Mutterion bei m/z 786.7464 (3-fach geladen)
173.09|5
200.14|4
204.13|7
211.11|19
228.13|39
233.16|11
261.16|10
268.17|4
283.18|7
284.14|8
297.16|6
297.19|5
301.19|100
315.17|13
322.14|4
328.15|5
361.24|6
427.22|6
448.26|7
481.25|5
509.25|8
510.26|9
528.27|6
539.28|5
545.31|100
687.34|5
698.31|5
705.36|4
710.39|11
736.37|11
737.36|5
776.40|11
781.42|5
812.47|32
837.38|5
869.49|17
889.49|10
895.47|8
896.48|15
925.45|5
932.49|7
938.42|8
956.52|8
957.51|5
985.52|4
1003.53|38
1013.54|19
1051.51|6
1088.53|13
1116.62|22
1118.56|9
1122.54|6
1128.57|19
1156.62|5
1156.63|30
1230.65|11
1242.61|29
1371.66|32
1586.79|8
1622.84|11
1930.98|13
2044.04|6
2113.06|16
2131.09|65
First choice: VQSLGNHPVAINN[+0.9840]GSGPGIPFPGK
Probability correct: 99%
Other contenders: none in contention
Modified residues: deamidation on N13
Chemical formula: C105H164N30O32
Explained intensity: 68%
Cleavages seen: 16 of 23
Residues whose order the peaks leave open: V1-Q2, G5-H7, P8-V9, P17-I19, G23-K24
Interpreted peaks: 200.14 a(2), 204.13 y(2), 211.11 b(2)-NH3, 228.13 b(2), 268.17 PVA internal, 283.18 y(3)-H2O, 297.16 b(3)-H2O, 301.19 y(3), 315.17 b(3), 448.26 y(4), 545.31 y(5), 705.36 y(15)-NH3^2, 736.37 b(7), 812.47 y(8), 869.49 y(9), 932.49 b(9), 956.52 y(10), 985.52 b(10)-H2O, 1003.53 b(10), 1013.54 y(11), 1116.62 b(11), 1128.57 y(12), 1230.65 b(12), 1242.61 y(13), 1622.84 y(17), 1930.98 y(20), 2044.04 y(21), 2113.06 y(22)-H2O, 2131.09 y(22)

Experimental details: Organism: Arabidopsis thaliana. Sample details: strain: Col-0; material: root; treatment: biotin 150 µM, 1 h; extract: streptavidin pull-down of biotinylated proteins. Protease used: trypsin. The measurements were made on Q Exactive HF. The peak lists were processed by MaxQuant, which moves fragments of known charge to their 1+ m/z.